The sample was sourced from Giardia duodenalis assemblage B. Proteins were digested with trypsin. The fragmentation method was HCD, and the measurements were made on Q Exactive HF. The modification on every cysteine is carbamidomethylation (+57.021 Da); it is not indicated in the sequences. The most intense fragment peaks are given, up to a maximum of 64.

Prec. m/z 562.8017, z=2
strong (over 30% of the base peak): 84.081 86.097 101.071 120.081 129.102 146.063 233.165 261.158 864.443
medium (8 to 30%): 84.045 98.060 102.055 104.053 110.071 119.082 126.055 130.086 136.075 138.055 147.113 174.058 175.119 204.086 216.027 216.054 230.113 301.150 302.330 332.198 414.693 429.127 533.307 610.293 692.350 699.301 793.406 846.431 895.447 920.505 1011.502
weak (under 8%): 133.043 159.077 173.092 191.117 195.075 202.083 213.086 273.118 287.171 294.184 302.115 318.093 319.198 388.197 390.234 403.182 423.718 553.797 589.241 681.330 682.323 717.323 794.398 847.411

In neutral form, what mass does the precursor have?
1123.589 Da. Working: subtract the proton mass 1.00728 from the m/z, then multiply by 2.

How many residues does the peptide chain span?
11 residues.

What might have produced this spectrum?
IFATQSSATAK
Estimated probability: 99%

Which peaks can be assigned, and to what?
immonium L/I = 86.097; y1-H2O = 129.102; a2 = 233.165; immonium F = 120.081; b2 = 261.158; y9 = 864.443; immonium Q = 101.071; immonium K-NH3 = 84.081; y1 = 147.113; immonium Q-NH3 = 84.045; y8 = 793.406; internal TQ = 230.113; y10 = 1011.502; y7 = 692.350; internal ATQ = 301.150; y9-H2O = 846.431; y1-NH3 = 130.086; b3 = 332.198; internal AT = 173.092; y8-H2O 2+ = 388.197; internal SA = 159.077; y9-H2O 2+ = 423.718; p-H2O 2+ = 553.797; y4 = 390.234; y3 = 319.198; y9-NH3 = 847.411